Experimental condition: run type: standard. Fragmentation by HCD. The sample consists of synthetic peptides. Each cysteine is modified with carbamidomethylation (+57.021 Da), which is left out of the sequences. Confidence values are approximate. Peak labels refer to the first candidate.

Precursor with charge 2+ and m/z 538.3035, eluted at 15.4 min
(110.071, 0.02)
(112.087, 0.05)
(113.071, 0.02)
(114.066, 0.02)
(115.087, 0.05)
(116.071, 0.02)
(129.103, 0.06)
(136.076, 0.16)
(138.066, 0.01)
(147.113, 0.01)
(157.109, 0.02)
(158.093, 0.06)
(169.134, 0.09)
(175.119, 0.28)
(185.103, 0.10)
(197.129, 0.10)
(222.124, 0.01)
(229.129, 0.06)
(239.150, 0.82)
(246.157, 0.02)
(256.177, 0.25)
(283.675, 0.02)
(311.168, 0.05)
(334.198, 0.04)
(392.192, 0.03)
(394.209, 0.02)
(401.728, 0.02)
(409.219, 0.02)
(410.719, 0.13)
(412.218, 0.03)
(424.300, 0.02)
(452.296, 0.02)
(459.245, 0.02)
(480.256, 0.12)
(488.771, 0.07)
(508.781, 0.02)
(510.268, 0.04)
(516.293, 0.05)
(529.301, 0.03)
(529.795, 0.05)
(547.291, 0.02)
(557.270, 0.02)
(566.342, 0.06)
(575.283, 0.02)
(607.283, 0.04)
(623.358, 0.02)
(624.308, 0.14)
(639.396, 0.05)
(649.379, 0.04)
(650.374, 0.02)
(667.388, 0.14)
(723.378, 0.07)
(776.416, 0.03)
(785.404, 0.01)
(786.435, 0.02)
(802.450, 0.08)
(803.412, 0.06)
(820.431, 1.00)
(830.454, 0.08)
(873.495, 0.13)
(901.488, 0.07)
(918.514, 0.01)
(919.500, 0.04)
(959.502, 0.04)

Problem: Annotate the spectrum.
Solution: 175.119 y1, 246.157 y2, 409.219 y3, 510.268 y4, 624.308 y5, 723.378 y6, 820.431 y7, 410.719 y7^2, 488.771 y8^2, 256.177 b2, 452.296 b4, 566.342 b5, 283.675 b5^2, 667.388 b6, 334.198 b6^2, 830.454 b7, 901.488 b8, 157.109 y1-H2O, 158.093 y1-NH3, 229.129 y2-NH3, 392.192 y3-NH3, 607.283 y5-NH3, 803.412 y7-NH3, 959.502 y8-NH3, 480.256 y8-NH3^2, 239.150 b2-NH3, 649.379 b6-H2O, 424.300 a4, 639.396 a6, 873.495 a8, 529.301 parent-H2O^2, 529.795 parent-NH3^2, 169.134 internal-PV-CO, 197.129 internal-PV, 412.218 internal-PVNT, 575.283 internal-PVNTY, 112.087 immonium R-NH3, 136.076 immonium Y

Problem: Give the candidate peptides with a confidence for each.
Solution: VRPVNTYAR, 0.99